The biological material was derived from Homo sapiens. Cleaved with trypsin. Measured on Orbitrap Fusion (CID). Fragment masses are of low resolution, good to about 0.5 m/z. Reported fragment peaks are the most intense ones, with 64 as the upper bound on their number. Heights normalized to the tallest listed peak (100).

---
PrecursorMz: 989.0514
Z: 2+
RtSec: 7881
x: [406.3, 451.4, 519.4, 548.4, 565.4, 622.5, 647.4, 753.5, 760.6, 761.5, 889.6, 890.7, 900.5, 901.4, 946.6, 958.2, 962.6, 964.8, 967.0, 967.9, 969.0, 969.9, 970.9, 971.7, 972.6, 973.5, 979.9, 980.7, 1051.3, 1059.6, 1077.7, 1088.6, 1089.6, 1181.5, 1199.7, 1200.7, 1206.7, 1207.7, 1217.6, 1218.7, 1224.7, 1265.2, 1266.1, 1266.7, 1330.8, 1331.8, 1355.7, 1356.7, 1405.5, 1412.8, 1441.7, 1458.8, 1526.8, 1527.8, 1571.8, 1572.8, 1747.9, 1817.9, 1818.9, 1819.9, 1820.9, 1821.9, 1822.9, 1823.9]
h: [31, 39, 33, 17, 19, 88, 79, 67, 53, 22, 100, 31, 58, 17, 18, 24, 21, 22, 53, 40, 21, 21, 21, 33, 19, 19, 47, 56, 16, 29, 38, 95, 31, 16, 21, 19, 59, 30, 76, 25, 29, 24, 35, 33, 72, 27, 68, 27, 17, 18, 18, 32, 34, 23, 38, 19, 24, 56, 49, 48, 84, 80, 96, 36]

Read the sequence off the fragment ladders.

The neutral mass of the precursor (m/z 989.0514, 2+) is 1976.088 Da.

With water plus a proton (19.018) as the starting point, the y ladder from the C-terminus reads:
y1 451.4: +432.4 = K(+304.21)
y2 565.4: +114.0 = N
y3 622.5: +57.1 = G
y4 753.5: +131.0 = M
y5 900.5: +147.0 = F
y7 1088.6: +188.1 = tentatively G + M, or S + T, order unknown
y8 1217.6: +129.0 = E
y9 1330.8: +113.2 = L/I
y10 1458.8: +128.0 = Q
y11 1571.8: +113.0 = L/I
Between the last y ion and the whole peptide (MH+): 405.3 = T with the terminal +304.21

Series: b; read from: N-terminus; start: a proton (1.007):
b1 406.3: +405.3 = T with the terminal +304.21
b2 519.4: +113.1 = L/I
b3 647.4: +128.0 = Q
b4 760.6: +113.2 = L/I
b5 889.6: +129.0 = E
b7 1077.7: +188.1 = tentatively G + M, or S + T, order unknown
b8 1224.7: +147.0 = F
b9 1355.7: +131.0 = M
b10 1412.8: +57.1 = G
b11 1526.8: +114.0 = N
From the final b ion to the full peptide (MH+, water subtracted): 432.3 = K(+304.21)

These singly charged ions give only part of the sequence: (+304.21)-TLQLE[188.1]FMGNK(+304.21). Any L could be I.

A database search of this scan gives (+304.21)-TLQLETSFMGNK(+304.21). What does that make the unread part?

188.1 = TS (calculated 188.080)
Total: 1976.090 Da calculated, 1976.088 Da from the precursor.

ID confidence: near certain, 99%
Peaks accounted for:
| m/z | ion |
|---|---|
| 406.3 | b1 |
| 451.4 | y1 |
| 519.4 | b2 |
| 548.4 | y2-17 |
| 565.4 | y2 |
| 622.5 | y3 |
| 647.4 | b3 |
| 753.5 | y4 |
| 760.6 | b4 |
| 761.5 | b4 isotope |
| 889.6 | b5 |
| 890.7 | b5 isotope |
| 900.5 | y5 |
| 901.4 | y5 isotope |
| 979.9 | parent-18^2+ |
| 1059.6 | b7-18 |
| 1077.7 | b7 |
| 1088.6 | y7 |
| 1089.6 | y7 isotope |
| 1199.7 | y8-18 |
| 1200.7 | y8-18 isotope |
| 1206.7 | b8-18 |
| 1217.6 | y8 |
| 1218.7 | y8 isotope |
| 1224.7 | b8 |
| 1330.8 | y9 |
| 1331.8 | y9 isotope |
| 1355.7 | b9 |
| 1356.7 | b9 isotope |
| 1412.8 | b10 |
| 1441.7 | y10-17 |
| 1458.8 | y10 |
| 1526.8 | b11 |
| 1527.8 | b11 isotope |
| 1571.8 | y11 |
| 1572.8 | y11 isotope |